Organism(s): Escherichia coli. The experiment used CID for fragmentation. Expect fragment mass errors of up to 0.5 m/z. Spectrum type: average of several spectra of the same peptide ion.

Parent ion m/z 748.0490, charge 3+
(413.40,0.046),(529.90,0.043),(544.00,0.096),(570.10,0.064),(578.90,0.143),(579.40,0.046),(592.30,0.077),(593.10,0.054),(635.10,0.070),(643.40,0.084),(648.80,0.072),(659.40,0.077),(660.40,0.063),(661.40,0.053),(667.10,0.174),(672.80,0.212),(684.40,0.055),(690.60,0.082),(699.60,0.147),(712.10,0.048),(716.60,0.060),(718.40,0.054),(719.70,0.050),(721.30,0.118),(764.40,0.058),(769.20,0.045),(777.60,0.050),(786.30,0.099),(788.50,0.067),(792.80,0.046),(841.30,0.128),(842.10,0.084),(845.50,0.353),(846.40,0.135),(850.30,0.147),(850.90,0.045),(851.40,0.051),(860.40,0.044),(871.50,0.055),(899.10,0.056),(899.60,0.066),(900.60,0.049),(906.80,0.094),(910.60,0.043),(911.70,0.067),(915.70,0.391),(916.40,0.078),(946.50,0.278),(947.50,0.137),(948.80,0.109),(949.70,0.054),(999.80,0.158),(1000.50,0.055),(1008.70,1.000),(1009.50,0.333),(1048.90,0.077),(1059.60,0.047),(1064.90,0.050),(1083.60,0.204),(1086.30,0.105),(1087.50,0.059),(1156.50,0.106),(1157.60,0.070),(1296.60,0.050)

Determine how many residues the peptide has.
Its length is 19 residues.

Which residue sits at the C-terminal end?
Lysine, i.e. K.

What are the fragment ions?
y6 at 659.40 | y7 +E at 788.50 | y8 +G at 845.50 | y9 +T at 946.50 | y10 +L at 1059.60 | y11 +P at 1156.50 | y11²⁺ at 578.90 | y16²⁺ at 915.70 | y17²⁺ +W at 1008.70 | y17³⁺ at 672.80 | y18²⁺ +L at 1064.90 | b6 at 786.30 | b8 +HY at 1086.30 | b9²⁺ +P at 592.30 | b10 +L at 1296.60 | b10²⁺ at 648.80 | b11²⁺ +T at 699.60 | b15²⁺ at 899.60 | b16²⁺ +V at 948.80 | b11-H2O²⁺ or b11-NH3²⁺ at 690.60 | y15²⁺ or b14²⁺ at 850.30 | y16-NH3²⁺ or y16-H2O²⁺ at 906.80 | y8 13C at 846.40 | y9 13C at 947.50 | b8 13C at 1087.50 | y11 13C at 1157.60

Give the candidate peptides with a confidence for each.
- LLWMQNHYPLTGEDVVAQK	almost certain, 99%

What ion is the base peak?
The peak at m/z 1008.70 belongs to y17²⁺, i.e. the last 17 residues (WMQNHYPLTGEDVVAQK), charge 2+.